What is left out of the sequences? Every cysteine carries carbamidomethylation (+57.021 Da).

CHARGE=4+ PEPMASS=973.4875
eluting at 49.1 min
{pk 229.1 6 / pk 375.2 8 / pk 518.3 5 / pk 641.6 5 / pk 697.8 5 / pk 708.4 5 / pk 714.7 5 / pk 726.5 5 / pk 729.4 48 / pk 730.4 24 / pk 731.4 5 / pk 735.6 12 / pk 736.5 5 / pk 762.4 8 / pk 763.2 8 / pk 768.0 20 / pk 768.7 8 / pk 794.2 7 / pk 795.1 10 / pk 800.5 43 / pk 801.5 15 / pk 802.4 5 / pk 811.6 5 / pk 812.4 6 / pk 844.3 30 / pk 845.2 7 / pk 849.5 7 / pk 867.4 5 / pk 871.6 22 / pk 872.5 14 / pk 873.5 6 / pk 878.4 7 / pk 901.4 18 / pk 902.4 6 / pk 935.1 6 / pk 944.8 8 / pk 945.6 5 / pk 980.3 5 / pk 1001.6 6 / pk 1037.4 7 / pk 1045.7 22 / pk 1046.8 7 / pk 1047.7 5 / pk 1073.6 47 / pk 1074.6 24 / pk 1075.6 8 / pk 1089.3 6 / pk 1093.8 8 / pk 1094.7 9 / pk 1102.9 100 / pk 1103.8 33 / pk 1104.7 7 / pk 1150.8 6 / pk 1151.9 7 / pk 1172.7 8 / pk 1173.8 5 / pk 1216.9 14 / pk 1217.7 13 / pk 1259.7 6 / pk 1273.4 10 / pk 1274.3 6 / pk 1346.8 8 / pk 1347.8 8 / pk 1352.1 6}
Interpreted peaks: 375.2 y3, 729.4 y7, 800.5 y8, 871.6 y9, 1073.6 y11, 1172.7 y12, 1259.7 y13, 1346.8 y14, 867.4 b9, 1150.8 b12, 844.3 b17^2, 944.8 b19^2, 1045.7 b21^2, 735.6 b22^3, 768.0 b23^3, 1216.9 b24^2, 1273.4 b25^2, 849.5 b9-18, 1102.9 b22^2 or y22^2, 730.4 y7 M+1, 801.5 y8 M+1, 872.5 y9 M+1, 1074.6 y11 M+1, 1173.8 y12 M+1, 1347.8 y14 M+1
Peptide call: IICGTHGAGIVAHQTAVNSSDNPMLSSVTTAAPAADLSR
ID confidence: high
Alternative assignments: nothing close
Modified residues: only the fixed ones
Error: +4.1 ppm
Bonds covered: 16 of 38
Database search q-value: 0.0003
Neutral mass: 3889.921 Da
Order taken from the database: I1-G9, I10-A12, H13-V17, N18-S19, S20-D21, P33-D36, L37-R39

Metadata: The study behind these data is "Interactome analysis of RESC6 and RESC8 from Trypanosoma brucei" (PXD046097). Derived from Trypanosoma brucei. Recorded for this sample: strain: procyclic form 29-13; material: mitochondrial extract; extract: streptavidin pulldown of biotinylated proteins; genotype: RESC6-TurboID, RESC14 RNAi. The digestion used trypsin. Instrument and fragmentation method: Orbitrap Fusion Lumos, HCD. Expect fragment mass errors of up to 0.5 m/z.